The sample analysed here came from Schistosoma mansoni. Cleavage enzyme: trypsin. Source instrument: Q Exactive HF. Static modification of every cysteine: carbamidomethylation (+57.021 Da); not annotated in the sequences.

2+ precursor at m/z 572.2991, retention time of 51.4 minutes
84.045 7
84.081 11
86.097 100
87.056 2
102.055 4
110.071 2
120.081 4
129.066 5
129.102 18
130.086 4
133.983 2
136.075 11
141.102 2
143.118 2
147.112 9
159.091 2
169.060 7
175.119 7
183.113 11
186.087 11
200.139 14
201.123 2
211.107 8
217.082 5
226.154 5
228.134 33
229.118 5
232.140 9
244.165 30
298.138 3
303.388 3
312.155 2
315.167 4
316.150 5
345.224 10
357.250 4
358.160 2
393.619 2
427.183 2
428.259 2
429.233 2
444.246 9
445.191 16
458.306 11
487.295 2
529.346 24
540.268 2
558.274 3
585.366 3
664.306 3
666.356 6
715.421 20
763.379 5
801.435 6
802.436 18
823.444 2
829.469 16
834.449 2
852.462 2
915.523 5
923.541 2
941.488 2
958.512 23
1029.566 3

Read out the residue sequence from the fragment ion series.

The precursor ion at m/z 572.2991 carries charge 2+, so its neutral mass is 1142.584 Da.

From the C-terminus, the y series, with water plus one proton (19.018) as its origin:
y1 175.119: +156.101 = R
y2 232.140: +57.021 = G
y3 345.224: +113.084 = L/I
y4 458.306: +113.082 = L/I
y5 529.346: +71.040 = A
y6 715.421: +186.075 = W
y7 829.469: +114.048 = N
y8 958.512: +129.043 = E
From the final y ion to the whole peptide (MH+): 185.08 = a gap that fits A + N, or G + Q (order open)

Together the steps give <gap 185.08>ENWALLGR, with each open stretch written as its mass. Leu and Ile weigh the same, so both are written L.

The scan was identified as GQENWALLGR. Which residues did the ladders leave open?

The gap of 185.08 is GQ, calculated 185.080.
The peptide's calculated mass is 1142.583 Da.

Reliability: 0.99
Fragment matches:
84.05  immonium E-H2O
86.10  immonium L/I
87.06  immonium N
102.06  immonium E
159.09  immonium W
169.06  b2-NH3
175.12  y1
186.09  b2
232.14  y2
345.22  y3
458.31  y4
529.35  y5
715.42  y6
829.47  y7
941.49  y8-NH3
958.51  y8